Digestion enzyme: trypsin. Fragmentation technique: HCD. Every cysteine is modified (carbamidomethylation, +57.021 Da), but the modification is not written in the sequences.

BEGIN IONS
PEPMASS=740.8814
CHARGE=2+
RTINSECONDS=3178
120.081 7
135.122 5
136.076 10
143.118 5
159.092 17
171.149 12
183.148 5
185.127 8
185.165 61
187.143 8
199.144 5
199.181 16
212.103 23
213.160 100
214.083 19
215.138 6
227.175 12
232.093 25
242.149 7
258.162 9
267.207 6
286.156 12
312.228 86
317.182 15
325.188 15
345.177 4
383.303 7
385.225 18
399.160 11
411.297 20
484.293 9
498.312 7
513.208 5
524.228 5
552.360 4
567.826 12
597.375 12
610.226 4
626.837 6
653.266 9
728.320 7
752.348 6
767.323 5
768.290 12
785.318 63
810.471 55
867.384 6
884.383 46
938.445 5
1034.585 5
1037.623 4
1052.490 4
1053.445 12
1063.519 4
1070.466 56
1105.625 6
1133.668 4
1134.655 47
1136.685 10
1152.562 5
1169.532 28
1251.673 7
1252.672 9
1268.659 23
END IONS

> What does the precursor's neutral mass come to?
(m/z − 1.00728) × 2 = 1479.748 Da.

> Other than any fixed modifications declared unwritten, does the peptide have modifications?
No modification to report.

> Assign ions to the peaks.
b2 at 213.160, b3 at 312.228, y7 at 785.318, a2 at 185.165, y9 at 1070.466, y8 at 884.383, y10 at 1169.532, b4 at 411.297, VVW internal at 385.225, W immonium at 159.092, VV-CO internal at 171.149, y7-NH3 at 768.290, b5 at 597.375, y9-NH3 at 1053.445, VW internal at 286.156, y3 at 399.160, VVWV internal at 484.293, VW-CO internal at 258.162, a4 at 383.303, IVVW internal at 498.312, y4 at 513.208, VV internal at 199.144, y5-NH3 at 610.226

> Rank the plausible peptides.
VIVVWVGTNNHEN, almost certain, 99%